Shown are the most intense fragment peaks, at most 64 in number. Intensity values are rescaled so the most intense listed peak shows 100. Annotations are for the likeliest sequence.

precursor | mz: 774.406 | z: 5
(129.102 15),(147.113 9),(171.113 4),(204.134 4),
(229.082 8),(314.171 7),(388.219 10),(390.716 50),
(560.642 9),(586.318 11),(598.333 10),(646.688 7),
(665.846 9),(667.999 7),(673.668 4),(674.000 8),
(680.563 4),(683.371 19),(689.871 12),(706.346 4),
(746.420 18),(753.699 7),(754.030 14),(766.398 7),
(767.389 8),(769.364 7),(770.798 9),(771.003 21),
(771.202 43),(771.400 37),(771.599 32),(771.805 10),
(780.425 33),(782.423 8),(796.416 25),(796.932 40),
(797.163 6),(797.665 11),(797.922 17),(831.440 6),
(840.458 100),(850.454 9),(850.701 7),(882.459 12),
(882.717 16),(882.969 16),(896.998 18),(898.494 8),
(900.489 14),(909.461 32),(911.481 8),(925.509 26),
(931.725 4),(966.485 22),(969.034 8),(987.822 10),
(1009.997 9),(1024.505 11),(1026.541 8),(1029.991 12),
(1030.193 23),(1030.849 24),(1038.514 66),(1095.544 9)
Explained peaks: y1+ = 147.113 | y2+ = 204.134 | y4+ = 388.219 | y6+ = 586.318 | y7+ = 683.371 | y8+ = 780.425 | y8++ = 390.716 | y13++ = 689.871 | y14++ = 746.420 | y16++ = 840.458 | y16+++ = 560.642 | y17++ = 896.998 | y17+++ = 598.333 | y18++ = 925.509 | y19++ = 969.034 | b2+ = 229.082 | b15++ = 796.416 | b17++ = 909.461 | b18++ = 966.485 | b19++ = 1009.997 | b19+++ = 673.668 | b20++ = 1038.514 | b29+++ = 1030.193 | y1-H2O+ = 129.102 | b20-NH3++ = 1029.991 | a3+ = 314.171 | prec-H2O^5 = 770.798 | prec-NH3^5 = 771.003 | internal-LG = 171.113 | b19+++ isotope = 674.000 | prec-NH3^5 isotope = 771.202 | prec-NH3^5 2nd isotope = 771.400 | prec-NH3^5 3rd isotope = 771.599
Suggested sequence: [Acetyl]-GEIEQRPTPGSRLGAPENSGISTLERGQKPPPTPSGK
Est. probability: 90%
Modifications: acetylation on the N-terminus
Observed mass: 3866.994 Da
Stretches of unproven order: G1-E2, I3-A15, P16-E17, S22-T23, E25-K29, P32-T33, P34-S35

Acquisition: This one is from Homo sapiens. Recorded for this sample: method: Q Exactive, LC-MS/MS. The proteins were cleaved with trypsin. Which fragmentation method? HCD.